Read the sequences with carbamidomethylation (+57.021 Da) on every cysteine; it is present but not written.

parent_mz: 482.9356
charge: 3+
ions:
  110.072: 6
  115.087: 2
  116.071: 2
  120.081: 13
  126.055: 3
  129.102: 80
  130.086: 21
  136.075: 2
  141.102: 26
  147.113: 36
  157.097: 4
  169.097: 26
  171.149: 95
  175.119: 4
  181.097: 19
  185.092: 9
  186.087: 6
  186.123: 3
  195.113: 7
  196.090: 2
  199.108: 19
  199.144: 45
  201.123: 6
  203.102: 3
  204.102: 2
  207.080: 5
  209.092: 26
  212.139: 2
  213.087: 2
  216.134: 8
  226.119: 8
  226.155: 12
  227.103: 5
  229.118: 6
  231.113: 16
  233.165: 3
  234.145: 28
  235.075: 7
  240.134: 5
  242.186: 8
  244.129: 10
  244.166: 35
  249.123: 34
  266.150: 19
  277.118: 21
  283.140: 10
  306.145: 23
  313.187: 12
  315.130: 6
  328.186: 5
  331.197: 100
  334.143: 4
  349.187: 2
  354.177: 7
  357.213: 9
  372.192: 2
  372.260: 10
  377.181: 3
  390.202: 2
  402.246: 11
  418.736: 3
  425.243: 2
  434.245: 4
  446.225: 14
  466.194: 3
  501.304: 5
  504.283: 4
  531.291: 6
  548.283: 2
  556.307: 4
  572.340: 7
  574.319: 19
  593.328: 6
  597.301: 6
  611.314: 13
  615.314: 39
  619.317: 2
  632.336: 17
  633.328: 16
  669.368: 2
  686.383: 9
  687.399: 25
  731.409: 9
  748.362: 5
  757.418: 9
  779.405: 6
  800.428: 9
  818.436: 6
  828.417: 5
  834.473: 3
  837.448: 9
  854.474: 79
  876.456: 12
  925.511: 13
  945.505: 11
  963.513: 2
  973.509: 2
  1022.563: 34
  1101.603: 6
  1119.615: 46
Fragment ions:
129.102,y1-H2O
130.086,y1-NH3
147.113,y1
171.149,a2
199.144,b2
226.155,y2-H2O
240.134,APA internal
244.166,y2
266.150,PPA internal
283.140,PAN internal
315.130,NAE internal
328.186,b3
354.177,APAN internal
372.260,y3
418.736,y8-H2O++
425.243,b4
501.304,y4
504.283,b5-H2O
548.283,PPAPAN internal
572.340,y5
593.328,b6
611.314,PANAEK internal
686.383,y6
757.418,y7
837.448,y8-NH3
854.474,y8
925.511,y9
1022.563,y10
1101.603,y11-H2O
1119.615,y11
Call: VVEPPAPANAEKPK [very high]
Modifications: none
Precursor error: -2.0 ppm
Explained intensity: 46%
Bonds covered: 12 of 13
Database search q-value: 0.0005
Protein: Cytochrome c oxidase copper chaperone (SFRICE_022605, A0A2H1WXW4)

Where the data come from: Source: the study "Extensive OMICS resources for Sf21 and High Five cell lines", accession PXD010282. Species listed for the study: Spodoptera frugiperda and Trichoplusia ni. Conditions of this sample: strain: Sf21; material: cells; extract: tryptic peptides, high pH reversed-phase prefractionated; method: MaxQuant Andromeda peak list, HCD FTMS. Enzymatic digestion was performed using trypsin. The software merged each recognised isotope cluster into one peak at charge 1.